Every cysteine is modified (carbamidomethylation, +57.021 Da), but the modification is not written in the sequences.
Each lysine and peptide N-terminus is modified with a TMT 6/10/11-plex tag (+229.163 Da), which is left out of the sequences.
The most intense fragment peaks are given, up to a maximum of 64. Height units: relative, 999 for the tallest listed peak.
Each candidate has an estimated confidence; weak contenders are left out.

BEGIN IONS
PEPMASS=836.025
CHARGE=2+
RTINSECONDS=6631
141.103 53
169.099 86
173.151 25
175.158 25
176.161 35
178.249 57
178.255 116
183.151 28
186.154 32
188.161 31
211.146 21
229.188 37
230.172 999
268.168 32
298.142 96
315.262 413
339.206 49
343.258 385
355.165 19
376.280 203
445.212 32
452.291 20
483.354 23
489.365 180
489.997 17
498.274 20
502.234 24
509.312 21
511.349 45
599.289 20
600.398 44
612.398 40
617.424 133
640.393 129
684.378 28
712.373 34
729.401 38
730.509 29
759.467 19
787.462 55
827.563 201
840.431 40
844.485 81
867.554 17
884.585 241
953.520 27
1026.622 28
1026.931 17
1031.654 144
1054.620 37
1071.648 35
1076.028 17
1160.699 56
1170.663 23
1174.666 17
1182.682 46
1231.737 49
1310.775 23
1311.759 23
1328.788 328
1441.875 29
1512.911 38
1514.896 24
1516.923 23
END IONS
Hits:
#1 LPAEFGPLQLK (high, 99%)
PTMs: only the fixed ones | Elemental formula: C74[13C]8H133N15[15N]2O19 | Intensity explained: 84% | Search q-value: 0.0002 | Organism: Desulfitobacterium hafniense | Precursor neutral mass: 1670.035 Da
Assigned peaks:
int PA-28: 141.103
int PA: 169.099
int PL-28: 183.151
int PL: 211.146
cleaved tag: 230.172
int GPL: 268.168
int PAE: 298.142
a1: 315.262
int PLQ: 339.206
b1: 343.258
y1: 376.280
int PAEF: 445.212
int PLQL: 452.291
a3: 483.354
y2: 489.365
int PAEFG: 502.234
b3: 511.349
int PAEFGP: 599.289
y3-17: 600.398
a4: 612.398
y3: 617.424
b4: 640.393
y4: 730.509
a5: 759.467
b5: 787.462
y5: 827.563
b6: 844.485
y6-17: 867.554
y6: 884.585
a8: 1026.622
y7: 1031.654
b8: 1054.620
y8: 1160.699
b9: 1182.682
y9: 1231.737
y10-18: 1310.775
y10-17: 1311.759
y10: 1328.788

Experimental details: Sample organism: Desulfitobacterium hafniense DCB-2. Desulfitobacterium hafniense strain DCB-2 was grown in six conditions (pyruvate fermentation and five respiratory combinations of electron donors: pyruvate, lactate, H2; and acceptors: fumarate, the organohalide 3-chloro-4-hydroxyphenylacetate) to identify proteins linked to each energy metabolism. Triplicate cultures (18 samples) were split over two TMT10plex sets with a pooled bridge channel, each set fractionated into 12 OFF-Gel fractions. Experimental condition: strain: DCB-2; material: cells; extract: OFF-Gel peptide fraction; fraction: 07. Protease used: trypsin. Instrument used: Orbitrap Fusion Lumos. Fragmentation used: HCD.